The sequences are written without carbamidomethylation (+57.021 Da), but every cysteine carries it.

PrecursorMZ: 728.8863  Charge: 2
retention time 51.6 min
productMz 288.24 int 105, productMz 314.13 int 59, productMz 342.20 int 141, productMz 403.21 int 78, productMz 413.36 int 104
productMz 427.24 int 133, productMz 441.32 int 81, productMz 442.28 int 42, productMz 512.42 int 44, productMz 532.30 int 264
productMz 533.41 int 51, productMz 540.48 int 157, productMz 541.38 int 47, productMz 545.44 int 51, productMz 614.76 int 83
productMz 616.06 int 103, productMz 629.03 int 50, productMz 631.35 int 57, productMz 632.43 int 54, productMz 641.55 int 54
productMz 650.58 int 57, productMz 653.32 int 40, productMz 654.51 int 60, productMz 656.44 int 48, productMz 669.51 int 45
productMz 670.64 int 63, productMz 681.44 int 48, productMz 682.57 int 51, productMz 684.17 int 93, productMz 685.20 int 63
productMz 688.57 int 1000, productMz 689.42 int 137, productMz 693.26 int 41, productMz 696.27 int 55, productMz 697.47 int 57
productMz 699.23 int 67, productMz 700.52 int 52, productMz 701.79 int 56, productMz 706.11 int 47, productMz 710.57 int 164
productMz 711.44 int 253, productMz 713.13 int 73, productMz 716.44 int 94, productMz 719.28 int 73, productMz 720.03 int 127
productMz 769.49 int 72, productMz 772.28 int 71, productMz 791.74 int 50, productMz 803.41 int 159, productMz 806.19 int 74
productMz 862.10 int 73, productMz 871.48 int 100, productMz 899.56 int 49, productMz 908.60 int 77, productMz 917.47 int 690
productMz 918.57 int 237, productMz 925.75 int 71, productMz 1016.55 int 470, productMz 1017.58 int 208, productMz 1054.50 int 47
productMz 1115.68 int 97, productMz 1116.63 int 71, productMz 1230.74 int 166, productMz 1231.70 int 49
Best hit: LLDVVNDGVEDLR 0.99
Mods: none; Elemental formula: C62H105N17O23; Monoisotopic mass: 1455.7569 Da; Precursor mass error: +0.8 ppm; Matched intensity: 66%; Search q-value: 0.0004; Observed mass: 1455.758 Da; Cleavage: one end was not made by the enzyme; Order not shown by the fragments: L12-R13
Fragment annotation: 688.57: y6+, 917.47: y8+, 1016.55: y9+, 532.30: y4+, 918.57: y8+ isotope, 1017.58: y9+ isotope, 1230.74: y11+, 803.41: y7+, 540.48: b5+, 342.20: b3+, 689.42: y6+ isotope, 720.03: p-H2O++, 288.24: y2+, 413.36: a4+, 616.06: y11++, 1115.68: y10+, 441.32: b4+, 403.21: y3+, 908.60: b9-NH3+, 769.49: b7+, 1116.63: y10+ isotope, 654.51: b6+, 631.35: y5+, 533.41: y4+ isotope, 899.56: y8-H2O+, 1231.70: y11+ isotope, 1054.50: b10+, 541.38: b5+ isotope, 512.42: a5+

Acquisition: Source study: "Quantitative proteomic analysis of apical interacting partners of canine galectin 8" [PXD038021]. The analysed material came from Canis lupus familiaris. Experimental condition: treatment: GST-galectin 8 pull-down; extract: apical biotinylation and two-step affinity purification. The peptides result from digestion with trypsin. The fragmentation method was CID, and the measurements were made on LTQ Orbitrap Elite. MS2 resolution: low (0.5 m/z tolerance).